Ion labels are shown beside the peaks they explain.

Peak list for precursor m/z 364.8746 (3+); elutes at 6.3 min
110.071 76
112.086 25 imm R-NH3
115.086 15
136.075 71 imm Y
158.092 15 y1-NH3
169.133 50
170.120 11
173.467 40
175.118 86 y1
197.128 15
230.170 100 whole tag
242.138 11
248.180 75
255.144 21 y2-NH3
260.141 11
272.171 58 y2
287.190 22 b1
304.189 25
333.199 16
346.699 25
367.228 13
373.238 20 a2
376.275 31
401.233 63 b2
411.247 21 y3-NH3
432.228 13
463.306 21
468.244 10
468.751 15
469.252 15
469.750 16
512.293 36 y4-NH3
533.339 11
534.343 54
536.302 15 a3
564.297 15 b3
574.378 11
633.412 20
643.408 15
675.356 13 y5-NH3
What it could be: {"(tmt)-GNYTRPR": "very high, 98%"}
Precursor mass error: -1.7 ppm
Intensity explained: 48%
Bonds covered: 5 of 6
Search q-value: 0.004
Source protein: Polyadenylation factor subunit 2 (CTHT_0069460, G0SHB8)
Precursor neutral mass: 1091.602 Da
Order not shown by the fragments: T4-R5

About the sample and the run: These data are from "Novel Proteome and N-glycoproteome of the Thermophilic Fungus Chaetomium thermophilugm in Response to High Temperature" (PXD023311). Organism: Thermochaetoides thermophila. Sample details: strain: CGMCC 3.17990; material: mycelium; medium: CCM medium; time: 3 days growth; temperature: 30, 50 and 55 °C mixed in one TMT set; fraction: 18. Cleaved with trypsin. Peptides were fragmented with HCD and the spectra were recorded on Q Exactive Plus.